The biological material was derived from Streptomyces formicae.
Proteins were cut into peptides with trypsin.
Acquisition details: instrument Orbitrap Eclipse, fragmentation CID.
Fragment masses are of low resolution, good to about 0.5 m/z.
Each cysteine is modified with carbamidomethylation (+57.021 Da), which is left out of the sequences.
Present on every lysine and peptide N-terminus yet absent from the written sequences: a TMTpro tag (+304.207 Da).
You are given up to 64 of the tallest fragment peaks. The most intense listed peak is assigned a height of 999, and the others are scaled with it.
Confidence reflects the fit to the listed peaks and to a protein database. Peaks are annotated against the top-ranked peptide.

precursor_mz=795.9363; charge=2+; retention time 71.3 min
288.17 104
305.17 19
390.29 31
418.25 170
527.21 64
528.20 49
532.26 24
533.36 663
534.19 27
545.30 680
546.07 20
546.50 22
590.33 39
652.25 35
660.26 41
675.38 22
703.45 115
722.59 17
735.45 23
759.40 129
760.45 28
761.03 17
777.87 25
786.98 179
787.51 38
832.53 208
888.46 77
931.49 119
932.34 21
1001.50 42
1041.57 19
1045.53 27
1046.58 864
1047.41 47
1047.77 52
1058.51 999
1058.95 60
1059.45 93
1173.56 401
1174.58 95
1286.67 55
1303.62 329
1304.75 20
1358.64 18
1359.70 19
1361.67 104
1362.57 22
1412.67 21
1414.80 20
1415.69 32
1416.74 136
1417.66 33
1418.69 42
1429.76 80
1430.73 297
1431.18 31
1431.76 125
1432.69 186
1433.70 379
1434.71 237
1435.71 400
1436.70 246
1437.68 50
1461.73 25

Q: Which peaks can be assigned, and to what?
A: 288.17 is y2, 390.29 is a1, 418.25 is b1, 527.21 is y4-H2O, 533.36 is b2, 534.19 is b2 M+1, 545.30 is y4, 590.33 is b3, 660.26 is y5, 675.38 is a4, 703.45 is b4, 759.40 is y6, 760.45 is y6 M+1, 786.98 is precursor-H2O 2+, 832.53 is b5, 888.46 is y7, 931.49 is b6, 932.34 is b6 M+1, 1001.50 is y8, 1041.57 is y9-NH3, 1046.58 is b7, 1047.41 is b7 M+1, 1058.51 is y9, 1173.56 is y10, 1286.67 is b9-NH3, 1303.62 is b9, 1304.75 is b9 M+1, 1416.74 is b10, 1417.66 is b10 M+1

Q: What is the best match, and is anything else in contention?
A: IDGLEVDQELR
Match confidence: secure

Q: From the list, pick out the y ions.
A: y2, y4, y5, y6, y7, y8, y9 and y10.

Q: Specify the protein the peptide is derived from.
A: Aminopeptidase N (KY5_2765, A0A291Q8I6), residues 683 to 693.